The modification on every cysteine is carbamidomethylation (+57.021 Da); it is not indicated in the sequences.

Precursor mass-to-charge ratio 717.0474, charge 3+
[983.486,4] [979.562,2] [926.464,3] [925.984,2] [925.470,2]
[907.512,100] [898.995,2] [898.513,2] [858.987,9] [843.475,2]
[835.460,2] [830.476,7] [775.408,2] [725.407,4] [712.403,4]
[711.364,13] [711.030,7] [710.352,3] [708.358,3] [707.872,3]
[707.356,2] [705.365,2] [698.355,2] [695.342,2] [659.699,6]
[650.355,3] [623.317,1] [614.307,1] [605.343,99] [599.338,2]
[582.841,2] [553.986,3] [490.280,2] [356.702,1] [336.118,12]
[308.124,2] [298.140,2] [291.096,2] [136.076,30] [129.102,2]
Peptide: DGYPGPLGLDGKPGLPGPKGEK
Match confidence: highly likely, 90%
Runners-up: -
Theoretical neutral mass: 2148.1215 Da | Precursor mass error: -0.5 ppm | Explained intensity: 85% | Cleavages seen: 8 of 21 | Observed mass: 2148.120 Da | Residues whose order the peaks leave open: D1-G2, P6-L7, G8-D10, G11-K12, P13-L15, P16-K22
Assigned peaks:
  907.512 y19²⁺
  605.343 y19³⁺
  136.076 imm(Y)
  711.364 precursor-NH3³⁺
  336.118 b3
  858.987 y18²⁺
  830.476 y17²⁺
  659.699 y20³⁺
  725.407 y15²⁺
  712.403 y7
  898.513 y19-H2O²⁺
  979.562 y10
  582.841 y12²⁺
  898.995 y19-NH3²⁺
  308.124 a3
  129.102 y1-H2O
  490.280 y10²⁺
  356.702 y7²⁺

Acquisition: Peptide fragmentation: HCD. These are synthetic peptides, not a digest.